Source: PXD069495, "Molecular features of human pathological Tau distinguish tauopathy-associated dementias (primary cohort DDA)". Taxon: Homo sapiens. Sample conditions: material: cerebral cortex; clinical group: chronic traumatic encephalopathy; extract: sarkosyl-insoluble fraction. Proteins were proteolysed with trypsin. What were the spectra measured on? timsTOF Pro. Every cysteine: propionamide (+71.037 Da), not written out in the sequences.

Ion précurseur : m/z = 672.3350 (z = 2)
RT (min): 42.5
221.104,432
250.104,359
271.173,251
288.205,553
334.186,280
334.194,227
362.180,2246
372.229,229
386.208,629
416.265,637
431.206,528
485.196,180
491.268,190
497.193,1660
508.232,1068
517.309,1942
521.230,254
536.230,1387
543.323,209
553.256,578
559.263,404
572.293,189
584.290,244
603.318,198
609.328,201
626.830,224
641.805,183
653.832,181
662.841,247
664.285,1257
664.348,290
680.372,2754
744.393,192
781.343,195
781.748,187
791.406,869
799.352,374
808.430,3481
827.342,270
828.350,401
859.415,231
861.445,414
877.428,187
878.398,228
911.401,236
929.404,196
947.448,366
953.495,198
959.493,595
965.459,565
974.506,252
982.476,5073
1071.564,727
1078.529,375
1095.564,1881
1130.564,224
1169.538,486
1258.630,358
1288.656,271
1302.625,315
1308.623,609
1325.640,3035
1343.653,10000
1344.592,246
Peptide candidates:
- [Gln->pyro-Glu]-QHLCQYTQLR | 0.99
Order not fixed by the main ion series: Q1-H2
Fragment ions: [(221.10, "a2"), (271.17, "y2-NH3"), (288.21, "y2"), (334.19, "a3"), (362.18, "b3"), (416.27, "y3"), (508.23, "a4"), (517.31, "y4"), (536.23, "b4"), (553.26, "int. HLCQ"), (664.29, "b5"), (680.37, "y5"), (791.41, "y6-NH3"), (799.35, "a6"), (808.43, "y6"), (827.34, "b6"), (965.46, "y7-NH3"), (982.48, "y7"), (1078.53, "y8-NH3"), (1095.56, "y8"), (1169.54, "b9"), (1343.65, "prec")]